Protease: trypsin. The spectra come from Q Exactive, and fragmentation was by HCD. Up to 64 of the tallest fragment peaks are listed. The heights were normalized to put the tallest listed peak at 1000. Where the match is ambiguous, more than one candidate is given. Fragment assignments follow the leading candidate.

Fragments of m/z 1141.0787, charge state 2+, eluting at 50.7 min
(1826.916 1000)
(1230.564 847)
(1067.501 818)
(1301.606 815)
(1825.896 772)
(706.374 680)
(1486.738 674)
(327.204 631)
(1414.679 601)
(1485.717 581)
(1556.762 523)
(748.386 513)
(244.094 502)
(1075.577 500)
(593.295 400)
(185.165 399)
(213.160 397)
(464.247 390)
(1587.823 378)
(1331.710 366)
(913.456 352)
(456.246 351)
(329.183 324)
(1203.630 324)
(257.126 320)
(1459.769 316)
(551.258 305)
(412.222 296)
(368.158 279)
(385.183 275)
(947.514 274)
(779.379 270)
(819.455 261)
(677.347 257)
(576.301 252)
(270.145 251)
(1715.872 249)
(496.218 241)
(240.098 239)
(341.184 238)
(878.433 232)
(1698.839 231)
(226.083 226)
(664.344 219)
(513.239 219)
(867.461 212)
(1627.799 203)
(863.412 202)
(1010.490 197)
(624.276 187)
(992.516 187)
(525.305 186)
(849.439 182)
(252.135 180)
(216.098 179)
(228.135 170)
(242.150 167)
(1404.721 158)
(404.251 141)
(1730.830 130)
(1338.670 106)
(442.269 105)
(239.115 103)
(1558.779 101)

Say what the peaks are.
404.251: y3; 576.301: y5; 677.347: y6; 748.386: y7; 863.412: y8; 1010.490: y9; 1067.501: y10; 1230.564: y11; 1301.606: y12; 1414.679: y13; 1485.717: y14; 1556.762: y15; 1627.799: y16; 1825.896: y18; 913.456: y18 2+; 213.160: b2; 327.204: b3; 456.246: b4; 867.461: b9; 849.439: b9-H2O; 185.165: a2; 216.098: int(NE-CO); 226.083: int(NE-H2O); 228.135: int(IN); 244.094: int(NE); 252.135: int(PTA-H2O); 270.145: int(PTA); 341.184: int(PTAA); 368.158: int(YGF); 412.222: int(PTAAA); 525.305: int(PTAAAL)

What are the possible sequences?
#1 VINEPTAAALAYGFDATGDKEK | 99%